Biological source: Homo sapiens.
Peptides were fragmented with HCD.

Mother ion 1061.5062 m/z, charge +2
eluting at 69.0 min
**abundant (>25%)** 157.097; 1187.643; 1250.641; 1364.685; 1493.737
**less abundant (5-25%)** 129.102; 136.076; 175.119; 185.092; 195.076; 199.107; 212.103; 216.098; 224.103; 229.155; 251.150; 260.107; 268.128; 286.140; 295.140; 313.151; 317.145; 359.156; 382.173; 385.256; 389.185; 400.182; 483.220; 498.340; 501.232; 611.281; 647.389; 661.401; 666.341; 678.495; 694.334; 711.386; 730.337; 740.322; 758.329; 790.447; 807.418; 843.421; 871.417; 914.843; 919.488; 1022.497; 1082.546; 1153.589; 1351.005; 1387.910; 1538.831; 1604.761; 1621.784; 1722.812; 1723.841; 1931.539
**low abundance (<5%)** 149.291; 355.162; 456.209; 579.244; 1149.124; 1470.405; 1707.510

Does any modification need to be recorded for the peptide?
No, none.

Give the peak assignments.
229.16 y2 +PL, 385.26 y3 +R, 498.34 y4 +I, 661.40 y5 +Y, 790.45 y6 +E, 919.49 y7 +E, 1082.55 y8 +Y, 1153.59 y9 +A, 1250.64 y10 +P, 1364.69 y11 +N, 1493.74 y12 +E, 1621.78 y13 +Q, 185.09 b2 +SP, 286.14 b3 +T, 400.18 b4 +N, 501.23 b5 +T, 758.33 b7 +QE, 1604.76 y13-NH3, 268.13 b3-H2O, 382.17 b4-H2O, 483.22 b5-H2O, 611.28 b6-H2O, 740.32 b7-H2O, 157.10 a2, 730.34 a7, 199.11 int(PT), 212.10 int(NP), 216.10 int(TN), 295.14 int(PTN-H2O), 313.15 int(PTN), 317.15 int(TNT), 359.16 int(TQE), 136.08 imm(Y)

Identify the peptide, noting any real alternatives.
#1 SPTNTQENPAYEEYIRPL (99%)

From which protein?
Peroxisomal acyl-coenzyme A oxidase 2 (ACOX2, Q99424), residues 656 to 673.

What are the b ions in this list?
b2, b3, b4, b5 and b7.